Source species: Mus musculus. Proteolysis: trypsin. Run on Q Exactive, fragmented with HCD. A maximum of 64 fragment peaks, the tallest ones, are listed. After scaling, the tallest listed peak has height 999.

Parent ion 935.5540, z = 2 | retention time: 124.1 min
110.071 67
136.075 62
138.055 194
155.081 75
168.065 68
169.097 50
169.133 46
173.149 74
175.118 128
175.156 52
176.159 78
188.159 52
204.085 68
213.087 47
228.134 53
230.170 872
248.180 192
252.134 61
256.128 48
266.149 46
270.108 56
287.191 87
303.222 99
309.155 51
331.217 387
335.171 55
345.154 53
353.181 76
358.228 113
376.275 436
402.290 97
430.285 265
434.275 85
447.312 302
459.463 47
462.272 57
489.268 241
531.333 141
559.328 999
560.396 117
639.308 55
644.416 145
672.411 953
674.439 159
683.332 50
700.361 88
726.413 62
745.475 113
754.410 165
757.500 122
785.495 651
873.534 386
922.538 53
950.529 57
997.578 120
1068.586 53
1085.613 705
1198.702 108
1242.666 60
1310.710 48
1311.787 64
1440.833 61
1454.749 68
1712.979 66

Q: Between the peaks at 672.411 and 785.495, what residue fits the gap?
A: They sit 113.084 apart, and that matches leucine or isoleucine (L/I) (residue mass 113.084).

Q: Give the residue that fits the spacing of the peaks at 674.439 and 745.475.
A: With a residue mass of 71.037, alanine (A) matches the gap of 71.036.

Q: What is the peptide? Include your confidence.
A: {"[TMT6plex]-TVELLPDGAANLAK[TMT6plex]": "very high"}

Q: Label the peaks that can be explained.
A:
213.09 int PD
228.13 int NL
230.17 whole tag
270.11 int PDG
303.22 a1
331.22 b1
376.28 y1
402.29 a2
430.29 b2
447.31 y2
531.33 a3
559.33 b3
560.40 y3
644.42 a4
672.41 b4
674.44 y4
745.48 y5
757.50 a5
785.50 b5
873.53 y7
997.58 b7
1068.59 y9-NH3
1085.61 y9
1198.70 y10
1310.71 b11
1311.79 y11
1440.83 y12

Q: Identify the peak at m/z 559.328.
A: At m/z 559.328: b3, corresponding to the first 3 residues (TVE), charge 1+.

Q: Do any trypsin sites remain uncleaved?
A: Missed cleavages: none.